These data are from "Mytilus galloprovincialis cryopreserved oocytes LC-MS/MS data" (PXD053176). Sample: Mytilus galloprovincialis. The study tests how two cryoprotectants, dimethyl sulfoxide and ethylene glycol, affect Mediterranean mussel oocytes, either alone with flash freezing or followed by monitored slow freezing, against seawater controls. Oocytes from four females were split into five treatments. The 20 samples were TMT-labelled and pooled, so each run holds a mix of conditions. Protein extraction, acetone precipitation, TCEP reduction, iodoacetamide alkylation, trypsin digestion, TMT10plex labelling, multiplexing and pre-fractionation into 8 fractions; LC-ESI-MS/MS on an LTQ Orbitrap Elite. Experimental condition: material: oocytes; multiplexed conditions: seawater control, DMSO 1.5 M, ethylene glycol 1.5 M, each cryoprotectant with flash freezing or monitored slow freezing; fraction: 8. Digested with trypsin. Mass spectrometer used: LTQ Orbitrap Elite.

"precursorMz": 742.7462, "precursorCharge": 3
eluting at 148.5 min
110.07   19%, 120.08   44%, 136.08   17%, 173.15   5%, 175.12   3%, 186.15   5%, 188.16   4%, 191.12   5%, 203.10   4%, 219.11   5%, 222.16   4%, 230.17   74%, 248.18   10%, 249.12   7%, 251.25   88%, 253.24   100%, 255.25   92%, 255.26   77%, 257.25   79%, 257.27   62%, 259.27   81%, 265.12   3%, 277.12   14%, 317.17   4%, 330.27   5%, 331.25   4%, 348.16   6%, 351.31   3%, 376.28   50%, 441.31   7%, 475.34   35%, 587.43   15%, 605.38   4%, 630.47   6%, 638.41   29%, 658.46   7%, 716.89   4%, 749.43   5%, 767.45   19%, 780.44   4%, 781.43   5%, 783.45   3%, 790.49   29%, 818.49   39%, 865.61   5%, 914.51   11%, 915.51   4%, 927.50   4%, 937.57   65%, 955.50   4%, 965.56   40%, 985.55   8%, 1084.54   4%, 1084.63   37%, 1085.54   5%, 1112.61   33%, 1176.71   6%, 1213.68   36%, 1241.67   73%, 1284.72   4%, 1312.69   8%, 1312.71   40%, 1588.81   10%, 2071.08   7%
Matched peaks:
imm. F	120.08
imm. Y	136.08
tag ion	230.17
int. FEA	348.16
y1	376.28
y2	475.34
b1	587.43
a2	630.47
y3	638.41
b2	658.46
y4-H2O	749.43
y4	767.45
a3	790.49
b3	818.49
y5	914.51
a4	937.57
b4	965.56
y6	985.55
a6	1213.68
b6	1241.67
a7	1284.72
b7	1312.71
b9	1588.81
Hits:
#1 [TMT6plex]-K[TMT6plex]AC[Carbamidomethyl]FFEAFEYVK[TMT6plex] | secure, 99%
Chemical formula: C98[13C]12H163N18[15N]3O25S | Monoisotopic mass: 2225.2163 Da | Intensity explained: 45% | Cleavages seen: 10 of 11 | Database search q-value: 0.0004